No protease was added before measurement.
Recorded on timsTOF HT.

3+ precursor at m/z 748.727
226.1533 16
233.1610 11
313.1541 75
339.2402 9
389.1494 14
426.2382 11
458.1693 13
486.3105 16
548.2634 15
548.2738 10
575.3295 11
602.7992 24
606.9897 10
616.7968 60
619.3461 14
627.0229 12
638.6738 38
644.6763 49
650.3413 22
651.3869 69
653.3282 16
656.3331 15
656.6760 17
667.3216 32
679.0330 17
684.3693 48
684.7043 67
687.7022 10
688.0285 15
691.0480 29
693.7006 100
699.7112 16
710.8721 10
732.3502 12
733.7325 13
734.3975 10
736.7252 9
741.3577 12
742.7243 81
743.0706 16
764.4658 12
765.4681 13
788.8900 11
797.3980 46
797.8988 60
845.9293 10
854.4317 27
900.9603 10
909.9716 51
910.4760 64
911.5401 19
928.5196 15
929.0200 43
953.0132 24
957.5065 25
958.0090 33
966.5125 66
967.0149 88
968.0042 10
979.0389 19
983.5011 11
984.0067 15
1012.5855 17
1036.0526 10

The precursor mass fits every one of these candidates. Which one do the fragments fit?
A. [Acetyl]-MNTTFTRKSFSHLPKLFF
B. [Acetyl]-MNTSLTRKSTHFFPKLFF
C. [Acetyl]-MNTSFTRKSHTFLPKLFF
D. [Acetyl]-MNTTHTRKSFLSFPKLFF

C
How many b and y ions match? 12 for A, 11 for B, 18 for C and 11 for D.

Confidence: firm, 99%
Fragment ions:
m/z 313.1541: y2
m/z 426.2382: y3
m/z 651.3869: y5
m/z 764.4658: y6
m/z 911.5401: y7
m/z 1012.5855: y8
m/z 575.3295: y9++
m/z 928.5196: y15++
m/z 619.3461: y15+++
m/z 979.0389: y16++
m/z 1036.0526: y17++
m/z 691.0480: y17+++
m/z 389.1494: b3
m/z 548.2634: b9++
m/z 616.7968: b10++
m/z 667.3216: b11++
m/z 797.3980: b13++
m/z 845.9293: b14++
m/z 909.9716: b15++
m/z 966.5125: b16++
m/z 458.1693: b4-H2O
m/z 732.3502: b12-NH3++
m/z 788.8900: b13-NH3++
m/z 900.9603: b15-H2O++
m/z 957.5065: b16-H2O++
m/z 958.0090: b16-NH3++
m/z 742.7243: precursor-H2O+++
m/z 226.1533: int. PK
m/z 339.2402: int. LPK
m/z 486.3105: int. FLPK
m/z 797.8988: b13++ iso1
m/z 910.4760: b15++ iso1
m/z 967.0149: b16++ iso1